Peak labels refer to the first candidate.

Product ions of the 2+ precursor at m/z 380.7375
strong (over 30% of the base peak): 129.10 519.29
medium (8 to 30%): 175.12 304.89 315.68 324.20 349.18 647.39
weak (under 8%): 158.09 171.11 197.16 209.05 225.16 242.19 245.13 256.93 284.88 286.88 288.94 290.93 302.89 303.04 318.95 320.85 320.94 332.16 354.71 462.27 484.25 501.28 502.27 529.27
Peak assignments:
y5: 519.29
y6^2: 324.20
y6: 647.39
y3: 349.18
y6-NH3^2: 315.68
y1: 175.12
y4: 462.27
y3-NH3: 332.16
b2: 242.19
y5-H2O: 501.28
y1-NH3: 158.09
y2-NH3: 245.13
b2-NH3: 225.16
internal GI: 171.11
ID: LKGISSR (prob. 0.99)
PTMs: none; Formula: C32H61N11O10; Mass error: +0.2 ppm; Intensity explained: 52%; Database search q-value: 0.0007; Source protein: Large ribosomal subunit protein uL16c (rpl16, P56793); Position in protein: 17-23; Species: Arabidopsis thaliana; Neutral mass: 759.460 Da; Order taken from the database: none

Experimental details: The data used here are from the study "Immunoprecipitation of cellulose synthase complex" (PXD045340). The analysed material came from Arabidopsis thaliana. The sample: material: seedlings; genotype: expressing LTi6b-GFP; treatment: control bait LTi6b-GFP; time: 10 days old; extract: GFP-Trap immunoprecipitation, on-bead trypsin digest. Peptides were produced with trypsin as the protease. The peptide ions were fragmented by HCD; the mass spectrometer was Q Exactive.